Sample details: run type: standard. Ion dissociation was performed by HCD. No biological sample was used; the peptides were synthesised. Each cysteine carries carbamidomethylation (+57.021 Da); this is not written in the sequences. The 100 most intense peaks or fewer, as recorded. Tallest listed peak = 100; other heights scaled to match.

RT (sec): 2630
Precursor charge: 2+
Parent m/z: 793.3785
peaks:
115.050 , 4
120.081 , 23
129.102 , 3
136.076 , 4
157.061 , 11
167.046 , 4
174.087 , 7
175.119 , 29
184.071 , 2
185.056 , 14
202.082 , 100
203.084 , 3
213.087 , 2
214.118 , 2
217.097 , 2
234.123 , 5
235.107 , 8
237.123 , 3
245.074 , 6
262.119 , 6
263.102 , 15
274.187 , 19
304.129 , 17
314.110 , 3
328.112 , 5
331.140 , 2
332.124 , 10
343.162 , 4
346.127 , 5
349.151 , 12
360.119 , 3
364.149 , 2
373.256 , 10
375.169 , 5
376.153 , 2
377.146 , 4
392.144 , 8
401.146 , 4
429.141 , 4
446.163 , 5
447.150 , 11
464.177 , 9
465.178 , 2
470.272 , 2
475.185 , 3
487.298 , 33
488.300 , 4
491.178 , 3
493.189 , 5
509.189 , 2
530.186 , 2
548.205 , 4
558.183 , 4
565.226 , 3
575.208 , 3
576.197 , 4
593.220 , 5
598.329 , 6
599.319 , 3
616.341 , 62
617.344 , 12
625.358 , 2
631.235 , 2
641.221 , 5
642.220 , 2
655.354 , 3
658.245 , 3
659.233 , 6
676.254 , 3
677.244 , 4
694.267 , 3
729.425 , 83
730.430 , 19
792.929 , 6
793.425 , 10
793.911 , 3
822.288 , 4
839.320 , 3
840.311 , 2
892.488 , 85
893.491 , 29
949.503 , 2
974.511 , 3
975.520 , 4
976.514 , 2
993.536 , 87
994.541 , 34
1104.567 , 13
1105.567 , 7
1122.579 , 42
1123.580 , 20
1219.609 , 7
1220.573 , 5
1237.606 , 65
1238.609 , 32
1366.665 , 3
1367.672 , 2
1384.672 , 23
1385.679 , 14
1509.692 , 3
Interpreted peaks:
  202.08 b2
  993.54 y8
  892.49 y7
  729.43 y6
  1237.61 y10
  616.34 y5
  1122.58 y9
  994.54 y8+i
  487.30 y4
  1238.61 y10+i
  893.49 y7+i
  175.12 y1
  120.08 immonium F
  1384.67 y11
  1123.58 y9+i
  730.43 y6+i
  274.19 y2
  263.10 internal FD
  1385.68 y11+i
  185.06 b2-NH3
  1104.57 y9-H2O
  617.34 y5+i
  349.15 b3
  447.15 b4-NH3
  332.12 b3-NH3
  373.26 y3
  464.18 b4
  235.11 internal FD-CO
  392.14 internal FDE
  1105.57 y9-H2O+i
  174.09 a2
  598.33 y5-H2O
  262.12 internal NF
  1220.57 y10-NH3
  346.13 internal DET
  234.12 internal NF-CO
  328.11 internal DET-H2O
  493.19 internal FDET
  446.16 b4-H2O
  593.22 b5
  377.15 internal NFD
  576.20 b5-NH3
  488.30 y4+i
  677.24 b6-NH3
  975.52 y8-H2O
  136.08 immonium Y
  343.16 internal ENV
  694.27 b6
  676.25 b6-H2O
  1366.67 y11-H2O
  565.23 a5
  203.08 b2+i
  599.32 y5-NH3
  575.21 b5-H2O
  839.32 b7-H2O
  1367.67 y11-H2O+i
  840.31 b7-NH3
  331.14 b3-H2O
  470.27 y4-NH3
  214.12 internal NV
  465.18 b4+i
  184.07 b2-H2O
  509.19 internal DETY
Proposed sequence: SNFDETYIENVVR [very high, 99%]
Modifications: none
Elemental formula: C69H104N18O25
Monoisotopic mass: 1584.7420 Da
Mass error: +0.3 ppm
Bond coverage: 11 of 12
Residues whose order the peaks leave open: S1-N2